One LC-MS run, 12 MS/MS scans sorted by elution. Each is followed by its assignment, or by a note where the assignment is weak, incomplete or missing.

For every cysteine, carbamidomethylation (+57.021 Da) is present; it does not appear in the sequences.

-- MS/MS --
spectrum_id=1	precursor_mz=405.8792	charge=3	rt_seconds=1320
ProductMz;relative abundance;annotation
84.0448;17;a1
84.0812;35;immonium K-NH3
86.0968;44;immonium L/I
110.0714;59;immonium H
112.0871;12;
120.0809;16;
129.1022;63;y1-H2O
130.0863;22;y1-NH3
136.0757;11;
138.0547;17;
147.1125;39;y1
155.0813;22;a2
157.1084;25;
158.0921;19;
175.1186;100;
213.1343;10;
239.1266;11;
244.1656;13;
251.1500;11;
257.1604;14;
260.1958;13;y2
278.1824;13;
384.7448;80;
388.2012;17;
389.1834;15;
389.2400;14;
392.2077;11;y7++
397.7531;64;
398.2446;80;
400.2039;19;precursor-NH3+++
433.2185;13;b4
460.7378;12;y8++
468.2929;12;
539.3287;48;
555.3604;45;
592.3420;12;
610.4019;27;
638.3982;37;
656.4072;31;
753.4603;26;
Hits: {"[-17.0265]-QALHSGQNHLK": 0.90}
Modifications: cyclisation to pyroglutamate on the N-terminus; Chemical formula: C52H82N18O16; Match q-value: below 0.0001

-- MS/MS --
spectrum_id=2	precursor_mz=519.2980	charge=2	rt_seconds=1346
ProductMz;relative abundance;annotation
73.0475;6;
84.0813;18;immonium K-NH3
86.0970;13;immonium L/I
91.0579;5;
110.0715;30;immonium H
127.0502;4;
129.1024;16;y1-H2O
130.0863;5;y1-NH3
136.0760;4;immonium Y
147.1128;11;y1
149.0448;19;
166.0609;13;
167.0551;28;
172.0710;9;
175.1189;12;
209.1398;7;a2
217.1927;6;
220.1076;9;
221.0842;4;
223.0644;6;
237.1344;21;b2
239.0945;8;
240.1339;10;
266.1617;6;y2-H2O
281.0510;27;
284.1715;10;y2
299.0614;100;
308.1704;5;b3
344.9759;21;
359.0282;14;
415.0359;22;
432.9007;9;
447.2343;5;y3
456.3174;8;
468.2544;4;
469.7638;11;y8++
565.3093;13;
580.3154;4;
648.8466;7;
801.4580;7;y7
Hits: {"VHAALVYHK": 0.99}
Modifications: none; Chemical formula: C49H76N14O11; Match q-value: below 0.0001

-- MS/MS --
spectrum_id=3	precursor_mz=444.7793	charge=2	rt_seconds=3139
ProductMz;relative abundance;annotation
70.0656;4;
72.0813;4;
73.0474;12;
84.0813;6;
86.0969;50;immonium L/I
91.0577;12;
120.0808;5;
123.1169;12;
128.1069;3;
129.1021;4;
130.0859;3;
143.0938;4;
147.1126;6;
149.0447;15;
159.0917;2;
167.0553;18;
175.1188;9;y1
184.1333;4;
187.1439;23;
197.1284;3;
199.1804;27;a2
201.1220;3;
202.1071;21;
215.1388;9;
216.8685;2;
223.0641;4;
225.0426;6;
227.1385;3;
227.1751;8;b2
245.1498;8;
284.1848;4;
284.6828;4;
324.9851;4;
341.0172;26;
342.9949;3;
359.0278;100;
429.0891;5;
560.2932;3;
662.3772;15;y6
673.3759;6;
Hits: {"ILSSLSLR": 0.90}
Modifications: none; Chemical formula: C39H73N11O12; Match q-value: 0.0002

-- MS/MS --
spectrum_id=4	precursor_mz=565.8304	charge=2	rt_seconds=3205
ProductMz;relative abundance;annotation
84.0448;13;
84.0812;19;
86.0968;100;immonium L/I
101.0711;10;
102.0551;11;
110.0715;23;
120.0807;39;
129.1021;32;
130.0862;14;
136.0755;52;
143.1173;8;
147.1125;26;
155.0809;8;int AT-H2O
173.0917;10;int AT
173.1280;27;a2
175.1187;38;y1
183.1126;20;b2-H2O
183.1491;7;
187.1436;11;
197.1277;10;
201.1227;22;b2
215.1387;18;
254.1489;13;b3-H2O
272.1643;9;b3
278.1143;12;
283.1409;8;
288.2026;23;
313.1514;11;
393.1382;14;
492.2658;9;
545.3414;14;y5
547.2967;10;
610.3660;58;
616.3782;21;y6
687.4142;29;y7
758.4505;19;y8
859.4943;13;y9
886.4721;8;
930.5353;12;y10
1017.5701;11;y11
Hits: {"ISATAAAAVLSR": 0.99}
Modifications: none; Chemical formula: C48H87N15O16; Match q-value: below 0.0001

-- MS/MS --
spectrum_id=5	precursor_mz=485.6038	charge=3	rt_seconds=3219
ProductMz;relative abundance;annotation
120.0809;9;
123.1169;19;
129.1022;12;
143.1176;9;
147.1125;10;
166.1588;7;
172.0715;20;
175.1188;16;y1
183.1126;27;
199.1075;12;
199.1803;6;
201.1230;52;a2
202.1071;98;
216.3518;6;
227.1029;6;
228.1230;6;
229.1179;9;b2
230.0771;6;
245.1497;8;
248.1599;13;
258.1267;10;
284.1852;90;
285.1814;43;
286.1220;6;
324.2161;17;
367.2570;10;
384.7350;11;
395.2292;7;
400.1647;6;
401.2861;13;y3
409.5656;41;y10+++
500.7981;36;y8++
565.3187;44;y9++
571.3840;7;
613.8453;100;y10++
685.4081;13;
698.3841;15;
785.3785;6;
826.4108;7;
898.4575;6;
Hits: {"EVPESLRQDLLR": 0.90}
Modifications: none; Chemical formula: C62H107N19O21; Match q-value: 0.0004

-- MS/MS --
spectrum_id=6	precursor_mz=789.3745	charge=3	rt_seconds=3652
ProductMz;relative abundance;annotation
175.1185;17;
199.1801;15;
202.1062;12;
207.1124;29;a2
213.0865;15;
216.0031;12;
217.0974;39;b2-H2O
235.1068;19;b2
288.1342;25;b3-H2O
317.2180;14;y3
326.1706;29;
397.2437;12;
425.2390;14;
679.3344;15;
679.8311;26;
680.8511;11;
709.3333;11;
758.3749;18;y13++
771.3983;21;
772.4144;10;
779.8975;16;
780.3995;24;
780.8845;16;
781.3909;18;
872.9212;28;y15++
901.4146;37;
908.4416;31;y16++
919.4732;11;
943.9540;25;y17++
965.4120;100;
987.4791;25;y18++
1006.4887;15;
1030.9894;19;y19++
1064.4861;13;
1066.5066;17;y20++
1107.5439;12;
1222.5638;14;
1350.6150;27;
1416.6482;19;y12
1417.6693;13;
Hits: {"FSASSAATQVACDHCLTEIAVK": 0.90}
Modifications: only the fixed ones; Chemical formula: C99H160N28O35S2; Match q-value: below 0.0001

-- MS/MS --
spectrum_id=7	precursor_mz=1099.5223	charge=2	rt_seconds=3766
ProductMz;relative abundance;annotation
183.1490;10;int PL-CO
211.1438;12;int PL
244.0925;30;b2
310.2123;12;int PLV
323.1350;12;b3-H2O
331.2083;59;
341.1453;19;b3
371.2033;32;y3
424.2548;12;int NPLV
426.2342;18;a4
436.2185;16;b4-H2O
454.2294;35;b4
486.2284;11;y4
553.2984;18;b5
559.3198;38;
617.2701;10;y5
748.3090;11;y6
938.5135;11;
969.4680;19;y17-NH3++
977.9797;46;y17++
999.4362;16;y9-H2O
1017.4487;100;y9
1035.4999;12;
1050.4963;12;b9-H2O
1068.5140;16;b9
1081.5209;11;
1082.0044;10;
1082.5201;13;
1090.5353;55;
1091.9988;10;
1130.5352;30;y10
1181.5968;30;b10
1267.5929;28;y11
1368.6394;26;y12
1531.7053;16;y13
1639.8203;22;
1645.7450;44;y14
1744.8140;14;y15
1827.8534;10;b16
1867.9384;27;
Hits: {"ENPLVNYTHLPTAMMDHSK": 0.99}
Modifications: none; Chemical formula: C95H148N26O30S2; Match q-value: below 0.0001

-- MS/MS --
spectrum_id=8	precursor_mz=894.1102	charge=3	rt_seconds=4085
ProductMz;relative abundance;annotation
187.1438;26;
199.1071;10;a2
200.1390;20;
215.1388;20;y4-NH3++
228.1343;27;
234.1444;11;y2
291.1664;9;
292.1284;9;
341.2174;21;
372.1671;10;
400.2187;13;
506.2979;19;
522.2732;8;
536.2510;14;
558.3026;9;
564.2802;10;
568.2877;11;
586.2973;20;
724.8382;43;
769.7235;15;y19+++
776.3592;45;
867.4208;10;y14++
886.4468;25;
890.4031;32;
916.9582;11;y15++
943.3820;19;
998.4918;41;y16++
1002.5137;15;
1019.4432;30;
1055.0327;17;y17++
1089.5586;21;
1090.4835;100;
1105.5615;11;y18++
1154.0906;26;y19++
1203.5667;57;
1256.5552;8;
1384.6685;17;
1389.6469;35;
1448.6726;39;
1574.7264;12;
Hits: {"EPFPTIYVDSQKENERWDVISK": 0.90}
Modifications: none; Chemical formula: C121H182N30O39; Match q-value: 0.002
Probable second peptide in the scan: TLGQWIAENPDCLGSK, 2+, precursor 894.93. Ions: 291.1664 [y3] | 400.2187 [b4] | 564.2802 [y5] | 586.2973 [b5] | 776.3592 [y7] | 890.4031 [y8] | 1019.4432 [y9] | 1090.4835 [y10] | 1203.5667 [y11] | 1389.6469 [y12] | 1574.7264 [y14]

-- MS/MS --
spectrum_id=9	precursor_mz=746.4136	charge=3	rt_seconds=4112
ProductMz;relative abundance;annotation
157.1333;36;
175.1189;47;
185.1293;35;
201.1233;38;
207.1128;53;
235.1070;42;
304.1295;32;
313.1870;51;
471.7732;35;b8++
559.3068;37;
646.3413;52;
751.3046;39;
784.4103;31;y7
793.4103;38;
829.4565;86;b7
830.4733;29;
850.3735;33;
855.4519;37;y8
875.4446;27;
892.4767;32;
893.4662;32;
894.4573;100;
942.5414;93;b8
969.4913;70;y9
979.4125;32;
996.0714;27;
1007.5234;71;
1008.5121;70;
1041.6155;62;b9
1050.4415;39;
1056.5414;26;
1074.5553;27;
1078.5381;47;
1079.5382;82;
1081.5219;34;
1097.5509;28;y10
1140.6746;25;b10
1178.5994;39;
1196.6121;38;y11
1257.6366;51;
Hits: {"YRPLVAELVVQNACGHLGLK": 0.90}
Modifications: only the fixed ones; Chemical formula: C100H165N29O27S; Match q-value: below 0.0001

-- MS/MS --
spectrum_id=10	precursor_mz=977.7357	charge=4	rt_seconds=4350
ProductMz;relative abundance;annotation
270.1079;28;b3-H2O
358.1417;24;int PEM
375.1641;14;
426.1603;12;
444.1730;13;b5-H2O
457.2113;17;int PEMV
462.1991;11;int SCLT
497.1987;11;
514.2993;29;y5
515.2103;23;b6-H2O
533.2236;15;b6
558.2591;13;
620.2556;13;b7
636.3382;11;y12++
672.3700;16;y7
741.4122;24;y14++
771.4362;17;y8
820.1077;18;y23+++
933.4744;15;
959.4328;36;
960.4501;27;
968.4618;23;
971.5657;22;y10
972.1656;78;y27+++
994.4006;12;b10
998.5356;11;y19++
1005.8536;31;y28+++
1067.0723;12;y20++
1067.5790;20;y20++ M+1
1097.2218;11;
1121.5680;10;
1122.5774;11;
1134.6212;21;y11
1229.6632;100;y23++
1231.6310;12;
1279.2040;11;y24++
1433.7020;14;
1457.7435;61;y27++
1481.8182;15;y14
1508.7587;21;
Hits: {"DTASSASCLTPEMVPEVHAISKDPLHYSIVSAPAAQK": 0.90}
Modifications: only the fixed ones; Chemical formula: C169H271N45O57S2; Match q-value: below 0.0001

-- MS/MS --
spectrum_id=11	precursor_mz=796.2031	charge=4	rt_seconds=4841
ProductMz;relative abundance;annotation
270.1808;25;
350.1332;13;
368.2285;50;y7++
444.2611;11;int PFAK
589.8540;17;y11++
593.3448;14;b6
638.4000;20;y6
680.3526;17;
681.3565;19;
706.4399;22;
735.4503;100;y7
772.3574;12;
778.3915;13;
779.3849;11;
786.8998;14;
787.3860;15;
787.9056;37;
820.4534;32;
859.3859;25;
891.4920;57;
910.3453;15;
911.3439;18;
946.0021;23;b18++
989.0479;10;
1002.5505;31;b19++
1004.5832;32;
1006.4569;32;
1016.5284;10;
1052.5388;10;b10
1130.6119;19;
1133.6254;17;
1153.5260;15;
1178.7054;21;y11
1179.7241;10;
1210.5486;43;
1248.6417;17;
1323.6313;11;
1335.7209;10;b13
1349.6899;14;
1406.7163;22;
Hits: {"GSLVHVKDTDIAVHTFLGIPFAKPPVGPLR": 0.60, "anything else": 0.40}
Probable second peptide in the scan: WGTDELAFNEVLAK, 2+, precursor 796.90. Ions: 820.4534 [y7] | 891.4920 [y8] | 1004.5832 [y9] | 1133.6254 [y10] | 1248.6417 [y11] | 1349.6899 [y12] | 1406.7163 [y13]

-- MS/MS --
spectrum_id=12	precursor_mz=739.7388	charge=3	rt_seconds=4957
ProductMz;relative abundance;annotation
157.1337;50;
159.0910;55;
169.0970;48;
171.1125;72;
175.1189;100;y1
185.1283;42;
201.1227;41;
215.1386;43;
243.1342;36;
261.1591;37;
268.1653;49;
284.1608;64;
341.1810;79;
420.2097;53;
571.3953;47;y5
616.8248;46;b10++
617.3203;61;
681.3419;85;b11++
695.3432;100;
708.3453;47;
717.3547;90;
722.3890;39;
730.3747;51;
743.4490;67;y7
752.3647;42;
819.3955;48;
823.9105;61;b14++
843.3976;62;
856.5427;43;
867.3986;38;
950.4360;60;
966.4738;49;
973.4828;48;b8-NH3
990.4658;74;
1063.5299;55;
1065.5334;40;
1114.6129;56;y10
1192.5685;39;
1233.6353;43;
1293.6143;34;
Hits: {"RRQESGYLIEEIGDVLLAR": 0.90}
Modifications: none; Chemical formula: C96H161N29O31; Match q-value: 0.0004
Probable second peptide in the scan: MIPAVVDGEFFPR, 2+, precursor 739.38. Ions: 867.3986 [y7] | 966.4738 [y8] | 1065.5334 [y9] | 1233.6353 [y11]

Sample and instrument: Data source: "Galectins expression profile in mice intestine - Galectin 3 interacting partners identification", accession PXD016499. Taxonomy: Mus musculus. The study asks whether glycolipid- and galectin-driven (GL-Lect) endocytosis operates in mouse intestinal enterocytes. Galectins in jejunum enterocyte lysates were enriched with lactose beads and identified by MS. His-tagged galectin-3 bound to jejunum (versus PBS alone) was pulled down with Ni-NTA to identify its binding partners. Recorded for this sample: strain: C57BL/6; material: jejunum enterocytes. The digesting enzyme was trypsin. Spectra were acquired by HCD fragmentation.